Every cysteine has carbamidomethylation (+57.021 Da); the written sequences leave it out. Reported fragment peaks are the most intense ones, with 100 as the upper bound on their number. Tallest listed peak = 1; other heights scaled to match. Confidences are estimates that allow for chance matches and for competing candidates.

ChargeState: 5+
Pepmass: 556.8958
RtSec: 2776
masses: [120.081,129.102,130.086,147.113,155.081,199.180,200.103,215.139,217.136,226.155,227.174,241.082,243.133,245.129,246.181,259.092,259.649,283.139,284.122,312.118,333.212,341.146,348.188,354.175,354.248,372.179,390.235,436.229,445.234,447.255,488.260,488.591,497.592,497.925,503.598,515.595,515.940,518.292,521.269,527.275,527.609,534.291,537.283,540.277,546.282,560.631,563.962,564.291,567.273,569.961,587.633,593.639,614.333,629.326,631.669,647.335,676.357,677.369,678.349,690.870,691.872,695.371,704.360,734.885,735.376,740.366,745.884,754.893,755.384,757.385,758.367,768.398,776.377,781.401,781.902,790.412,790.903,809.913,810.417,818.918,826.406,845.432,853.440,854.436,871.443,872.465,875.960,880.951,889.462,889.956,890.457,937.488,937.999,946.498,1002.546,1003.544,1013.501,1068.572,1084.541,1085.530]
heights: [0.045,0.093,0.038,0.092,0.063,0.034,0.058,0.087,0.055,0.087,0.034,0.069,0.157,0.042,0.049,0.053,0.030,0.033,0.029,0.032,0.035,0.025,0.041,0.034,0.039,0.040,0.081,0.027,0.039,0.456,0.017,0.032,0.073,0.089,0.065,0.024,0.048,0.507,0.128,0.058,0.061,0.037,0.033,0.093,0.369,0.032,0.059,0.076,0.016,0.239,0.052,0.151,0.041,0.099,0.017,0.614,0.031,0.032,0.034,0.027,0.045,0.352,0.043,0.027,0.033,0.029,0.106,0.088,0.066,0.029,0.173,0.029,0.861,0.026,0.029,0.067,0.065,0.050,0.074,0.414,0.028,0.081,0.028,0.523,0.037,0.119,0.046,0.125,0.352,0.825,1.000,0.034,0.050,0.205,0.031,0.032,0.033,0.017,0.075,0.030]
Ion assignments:
- y1+, 147.113
- y2+, 246.181
- y3+, 333.212
- y4+, 390.235
- y5+, 447.255
- y6+, 518.292
- y6++, 259.649
- y7+, 647.335
- y8+, 776.377
- y9+, 889.462
- y9++, 445.234
- y10+, 1002.546
- b2+, 226.155
- b3+, 354.248
- b6+, 695.371
- b6++, 348.188
- b13++, 704.360
- b14++, 754.893
- b14+++, 503.598
- b15++, 790.412
- b15+++, 527.275
- b16++, 818.918
- b16+++, 546.282
- b17++, 854.436
- b17+++, 569.961
- b18++, 889.956
- b18+++, 593.639
- b19++, 946.498
- y1-H2O+, 129.102
- y1-NH3+, 130.086
- y7-H2O+, 629.326
- y8-H2O+, 758.367
- y9-H2O+, 871.443
- y9-H2O++, 436.229
- b6-NH3+, 678.349
- b14-H2O++, 745.884
- b15-H2O++, 781.401
- b15-NH3++, 781.902
- b16-H2O++, 809.913
- b17-H2O++, 845.432
- b18-H2O++, 880.951
- b19-H2O++, 937.488
- int. PG, 155.081
- int. LL-CO, 199.180
- int. AGA, 200.103
- int. LE-CO, 215.139
- int. LL, 227.174
- int. EE-H2O, 241.082
- int. LE, 243.133
- int. FP, 245.129
- int. EE, 259.092
- int. PGE, 284.122
- int. PGEG, 341.146
- int. LEE, 372.179
- int. PKPED, 567.273
- immonium F, 120.081
- b15+++ isotope, 527.609
- b16-H2O++ isotope, 810.417
- b18++ isotope, 890.457
- b19-H2O++ isotope, 937.999
- y10+ isotope, 1003.544
Match: KPKPEDPKFPGEGTAGAALLEEAGGSVK
How sure: near certain
Could also be: nothing close
Formula: C123H198N32O41 | Taxon: Homo sapiens | Measured neutral mass: 2779.443 Da | Residues whose order the peaks leave open: K1-P2, P4-D6, P7-G13

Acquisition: The material is from Homo sapiens. The digesting enzyme was trypsin. The fragmentation method was HCD.